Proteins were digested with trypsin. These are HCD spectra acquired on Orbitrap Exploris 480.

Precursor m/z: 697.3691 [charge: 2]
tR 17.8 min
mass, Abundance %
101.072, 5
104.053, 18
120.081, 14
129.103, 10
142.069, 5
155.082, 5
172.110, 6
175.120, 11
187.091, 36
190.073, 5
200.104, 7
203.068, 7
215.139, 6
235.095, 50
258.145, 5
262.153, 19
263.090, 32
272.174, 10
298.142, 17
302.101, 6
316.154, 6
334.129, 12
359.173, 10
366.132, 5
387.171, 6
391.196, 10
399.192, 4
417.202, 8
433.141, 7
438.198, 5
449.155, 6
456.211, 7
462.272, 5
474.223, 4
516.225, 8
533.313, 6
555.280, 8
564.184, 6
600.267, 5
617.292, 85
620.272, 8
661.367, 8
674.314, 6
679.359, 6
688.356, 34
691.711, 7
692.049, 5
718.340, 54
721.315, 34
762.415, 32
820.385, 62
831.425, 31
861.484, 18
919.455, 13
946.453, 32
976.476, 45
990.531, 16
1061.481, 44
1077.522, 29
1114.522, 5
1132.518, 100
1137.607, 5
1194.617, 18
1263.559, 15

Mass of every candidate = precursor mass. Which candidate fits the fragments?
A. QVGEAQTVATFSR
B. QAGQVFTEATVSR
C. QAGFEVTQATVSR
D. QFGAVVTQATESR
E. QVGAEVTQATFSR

Answer: C (QAGFEVTQATVSR). Matches among the b and y ions: 3 for A, 7 for B, 11 for C, 5 for D and 3 for E.

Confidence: fairly confident, 90%
Ion assignments: 101.07 [a1], 120.08 [imm F], 172.11 [a2], 175.12 [y1], 200.10 [b2], 262.15 [y2], 387.17 [b4-NH3], 462.27 [y4], 533.31 [y5], 661.37 [y6], 688.36 [precursor-H2O²⁺], 762.42 [y7], 861.48 [y8], 990.53 [y9], 1137.61 [y10], 1194.62 [y11]
Further peaks fit a co-eluting peptide: MMADDLTPEESR (2+, m/z 697.80): 263.09 [b2], 334.13 [b3], 391.20 [y3], 449.16 [b4], 564.18 [b5], 617.29 [y5], 718.34 [y6], 831.43 [y7], 946.45 [y8], 1061.48 [y9], 1132.52 [y10], 1263.56 [y11]